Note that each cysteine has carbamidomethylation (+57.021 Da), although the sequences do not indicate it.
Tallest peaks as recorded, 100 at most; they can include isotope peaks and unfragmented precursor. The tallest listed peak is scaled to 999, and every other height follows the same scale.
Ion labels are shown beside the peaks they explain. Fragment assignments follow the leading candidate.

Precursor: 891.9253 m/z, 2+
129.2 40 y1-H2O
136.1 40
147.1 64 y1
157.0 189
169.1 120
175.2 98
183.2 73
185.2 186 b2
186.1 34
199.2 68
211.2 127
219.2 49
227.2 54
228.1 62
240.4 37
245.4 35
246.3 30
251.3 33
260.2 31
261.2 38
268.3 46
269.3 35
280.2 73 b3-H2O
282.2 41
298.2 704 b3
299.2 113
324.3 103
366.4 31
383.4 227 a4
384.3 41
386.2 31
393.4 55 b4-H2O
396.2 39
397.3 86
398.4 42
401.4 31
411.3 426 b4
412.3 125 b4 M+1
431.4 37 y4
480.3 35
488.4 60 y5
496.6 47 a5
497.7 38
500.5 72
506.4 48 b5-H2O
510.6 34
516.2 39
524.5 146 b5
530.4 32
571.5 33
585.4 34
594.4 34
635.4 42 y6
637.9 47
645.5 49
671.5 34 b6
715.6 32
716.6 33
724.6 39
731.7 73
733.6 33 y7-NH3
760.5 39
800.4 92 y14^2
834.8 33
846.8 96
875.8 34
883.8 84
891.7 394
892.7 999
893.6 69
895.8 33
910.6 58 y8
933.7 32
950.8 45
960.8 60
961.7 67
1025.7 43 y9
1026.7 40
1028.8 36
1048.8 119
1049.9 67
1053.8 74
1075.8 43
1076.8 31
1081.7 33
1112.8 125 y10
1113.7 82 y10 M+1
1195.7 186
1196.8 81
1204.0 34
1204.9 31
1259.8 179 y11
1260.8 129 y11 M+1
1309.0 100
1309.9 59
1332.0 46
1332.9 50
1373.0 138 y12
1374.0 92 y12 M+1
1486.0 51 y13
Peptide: SPLIIFSDCDM(+15.99)GNAVK [very high]
Modifications: oxidation on M11
Chemical formula: C76H123N19O26S2
Theoretical neutral mass: 1781.8328 Da
Mass error: +1.8 ppm
Share of listed intensity explained: 38%
Bonds covered: 11 of 15
Order not fixed by the main ion series: S1-P2, C9-D10, N13-V15

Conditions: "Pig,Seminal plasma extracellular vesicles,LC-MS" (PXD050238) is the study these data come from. The origin of the sample is Sus scrofa domesticus. Sample details: strain: Yorkshire; material: seminal plasma extracellular vesicles; extract: ultracentrifugation-isolated vesicles, urea lysis, FASP trypsin digest. The protease here was trypsin. Acquisition details: instrument Orbitrap Fusion, fragmentation HCD. The fragment scans are low resolution (about ±0.5 m/z).